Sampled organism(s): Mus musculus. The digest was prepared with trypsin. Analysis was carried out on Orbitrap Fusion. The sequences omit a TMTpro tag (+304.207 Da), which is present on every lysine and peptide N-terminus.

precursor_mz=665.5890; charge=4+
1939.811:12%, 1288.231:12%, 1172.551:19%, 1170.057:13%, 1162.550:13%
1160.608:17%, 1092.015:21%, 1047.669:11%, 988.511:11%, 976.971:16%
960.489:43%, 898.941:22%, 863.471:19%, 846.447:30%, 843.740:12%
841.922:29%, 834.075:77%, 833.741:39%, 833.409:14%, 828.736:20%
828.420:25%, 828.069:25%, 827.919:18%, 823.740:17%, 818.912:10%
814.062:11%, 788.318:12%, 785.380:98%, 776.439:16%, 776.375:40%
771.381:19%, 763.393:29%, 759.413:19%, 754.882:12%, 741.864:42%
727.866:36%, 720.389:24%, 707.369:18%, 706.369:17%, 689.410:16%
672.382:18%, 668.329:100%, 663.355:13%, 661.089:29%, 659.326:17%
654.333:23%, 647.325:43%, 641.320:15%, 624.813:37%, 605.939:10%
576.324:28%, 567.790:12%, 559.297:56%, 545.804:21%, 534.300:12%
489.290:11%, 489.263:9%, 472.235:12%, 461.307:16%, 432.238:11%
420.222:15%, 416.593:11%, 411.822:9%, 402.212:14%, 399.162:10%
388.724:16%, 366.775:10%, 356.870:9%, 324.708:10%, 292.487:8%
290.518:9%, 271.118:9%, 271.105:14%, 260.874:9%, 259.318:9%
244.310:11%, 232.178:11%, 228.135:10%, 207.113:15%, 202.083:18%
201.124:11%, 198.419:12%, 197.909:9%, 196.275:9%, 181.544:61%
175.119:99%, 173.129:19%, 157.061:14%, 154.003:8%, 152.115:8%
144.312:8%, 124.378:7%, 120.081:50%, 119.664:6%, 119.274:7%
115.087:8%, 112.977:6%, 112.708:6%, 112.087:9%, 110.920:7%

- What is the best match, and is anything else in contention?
  GVSGDREENSFSLNSSISSARR
P(correct): 0.99

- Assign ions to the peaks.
  175.119: y1; 489.290: y4; 576.324: y5; 689.410: y6; 776.439: y7; 388.724: y7^2+; 863.471: y8; 432.238: y8^2+; 489.263: y9^2+; 545.804: y10^2+; 706.369: y13^2+; 763.393: y14^2+; 827.919: y15^2+; 647.325: y17^3+; 461.307: b2; 720.389: b5; 567.790: b8^2+; 624.813: b9^2+; 668.329: b10^2+; 741.864: b11^2+; 785.380: b12^2+; 841.922: b13^2+; 898.941: b14^2+; 559.297: y5-NH3; 672.382: y6-NH3; 759.413: y7-NH3; 846.447: y8-NH3; 960.489: y9-NH3; 1160.608: y11-NH3; 754.882: y14-NH3^2+; 818.912: y15-H2O^2+; 988.511: b7-NH3; 659.326: b10-H2O^2+; 776.375: b12-H2O^2+; 833.409: b13-NH3^2+; 976.971: b16-H2O^2+; 661.089: parent-H2O^4+; 173.129: internal SL-CO; 201.124: internal SL; 202.083: internal NS; 228.135: internal LN; 402.212: internal SSAR; 112.087: imm(R-NH3); 120.081: imm(F); 828.420: y15^2+ M+1